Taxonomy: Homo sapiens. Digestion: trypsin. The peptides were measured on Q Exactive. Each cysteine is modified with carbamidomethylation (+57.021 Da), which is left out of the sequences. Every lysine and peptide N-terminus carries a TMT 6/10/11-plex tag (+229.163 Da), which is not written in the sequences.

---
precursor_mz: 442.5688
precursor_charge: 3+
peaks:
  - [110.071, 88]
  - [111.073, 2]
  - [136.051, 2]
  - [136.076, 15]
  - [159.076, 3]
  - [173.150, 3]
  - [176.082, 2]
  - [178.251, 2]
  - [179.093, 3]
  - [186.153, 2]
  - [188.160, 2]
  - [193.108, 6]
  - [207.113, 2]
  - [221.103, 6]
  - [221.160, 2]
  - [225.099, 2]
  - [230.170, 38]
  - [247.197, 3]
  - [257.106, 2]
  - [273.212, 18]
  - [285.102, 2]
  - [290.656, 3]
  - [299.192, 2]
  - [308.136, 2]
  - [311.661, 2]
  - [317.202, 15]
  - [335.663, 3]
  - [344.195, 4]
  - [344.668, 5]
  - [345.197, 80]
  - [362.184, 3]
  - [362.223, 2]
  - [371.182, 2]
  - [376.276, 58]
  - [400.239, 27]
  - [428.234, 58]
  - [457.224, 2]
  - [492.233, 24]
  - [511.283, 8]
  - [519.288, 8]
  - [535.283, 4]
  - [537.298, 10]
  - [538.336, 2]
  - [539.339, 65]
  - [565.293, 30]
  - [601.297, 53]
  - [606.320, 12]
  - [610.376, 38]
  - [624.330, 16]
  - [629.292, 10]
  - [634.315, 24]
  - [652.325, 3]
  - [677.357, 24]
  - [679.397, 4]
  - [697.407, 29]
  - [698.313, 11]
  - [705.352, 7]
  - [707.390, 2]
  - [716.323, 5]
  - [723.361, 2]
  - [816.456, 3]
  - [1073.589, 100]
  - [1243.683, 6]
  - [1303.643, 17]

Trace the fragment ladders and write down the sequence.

The precursor has m/z 442.5688 and charge 3+, which gives a neutral mass of 1324.685 Da.

y-ion ladder, read starting at the C-terminus, from H2O plus a proton (19.018):
y1 376.276: +357.258 = K(+229.16)
y2 539.339: +163.063 = Y
y3 610.376: +71.037 = A
y4 697.407: +87.031 = S
Interval from the last y ion to the full peptide (MH+): 628.28 = residues not identified by this step

With a proton (1.007) as the starting point, the b ladder from the N-terminus reads:
b1 345.197: +344.190 = D with the terminal +229.16
b2 492.233: +147.036 = M(+15.99)
b3 629.292: +137.059 = H
b4 716.323: +87.031 = S
What remains between the final b ion and the whole peptide (MH+, less water)? 591.36 = residues not identified by this step

The peptide assignment is DM[Oxidation]HSAYK, for which the calculated mass is 1324.685 Da.

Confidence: 99%
Explained peaks: 110.07 H immonium, 345.20 b1, 539.34 y2, 428.23 b2-CH4SO, 376.28 y1, 601.30 a3, 610.38 y3, 230.17 tag ion, 565.29 b3-CH4SO, 697.41 y4, 492.23 b2, 136.08 Y immonium, 317.20 a1, 698.31 b4-H2O, 629.29 b3, 716.32 b4, 679.40 y4-H2O, 652.33 b4-CH4SO, 816.46 y5-H2O, 159.08 int. SA, 257.11 int. M[Oxidation]H-CO, 111.07 H immonium iso1, 723.36 b5-CH4SO, 225.10 int. HS, 285.10 int. M[Oxidation]H